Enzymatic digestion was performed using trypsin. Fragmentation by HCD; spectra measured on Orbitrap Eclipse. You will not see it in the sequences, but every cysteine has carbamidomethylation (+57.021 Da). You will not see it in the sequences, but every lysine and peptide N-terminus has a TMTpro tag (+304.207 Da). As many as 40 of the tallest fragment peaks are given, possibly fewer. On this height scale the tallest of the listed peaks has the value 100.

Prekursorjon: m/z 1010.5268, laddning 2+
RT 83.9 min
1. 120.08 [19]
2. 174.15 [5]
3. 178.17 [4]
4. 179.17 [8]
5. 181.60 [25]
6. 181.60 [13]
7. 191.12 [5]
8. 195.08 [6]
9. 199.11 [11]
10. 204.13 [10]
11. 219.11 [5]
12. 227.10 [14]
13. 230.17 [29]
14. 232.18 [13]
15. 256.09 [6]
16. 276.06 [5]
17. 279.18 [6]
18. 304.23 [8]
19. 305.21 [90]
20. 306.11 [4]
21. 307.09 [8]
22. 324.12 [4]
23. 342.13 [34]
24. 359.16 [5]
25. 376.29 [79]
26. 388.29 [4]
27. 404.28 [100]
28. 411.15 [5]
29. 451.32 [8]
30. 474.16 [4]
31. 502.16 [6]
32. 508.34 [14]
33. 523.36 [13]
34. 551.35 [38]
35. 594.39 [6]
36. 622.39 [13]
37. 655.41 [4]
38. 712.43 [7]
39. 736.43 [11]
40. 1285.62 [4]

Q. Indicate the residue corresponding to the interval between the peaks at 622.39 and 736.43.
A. The interval measures 114.04 and matches asparagine (N), residue mass 114.04.

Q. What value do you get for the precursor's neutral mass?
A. 2019.039 Da, from (m/z − 1.00728) × 2.

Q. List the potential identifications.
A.
#1 VFANPEDCAGFGK - 0.99

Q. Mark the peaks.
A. y1 451.32, y2 508.34, y3 655.41, y4 712.43, b1 404.28, b2 551.35, b3 622.39, b4 736.43, a1 376.29, a2 523.36, a3 594.39, int. FA-28 191.12, int. PE-28 199.11, int. FA 219.11, int. PE 227.10, int. DC 276.06, int. PED-18 324.12, int. PED 342.13, int. PEDC 502.16, F immonium 120.08, cleaved tag 305.21

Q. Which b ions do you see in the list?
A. b1, b2, b3 and b4.

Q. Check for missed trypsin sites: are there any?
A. It has none.

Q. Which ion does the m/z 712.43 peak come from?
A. The signal at m/z 712.43 corresponds to y4, namely the last 4 residues (GFGK), charge 1+.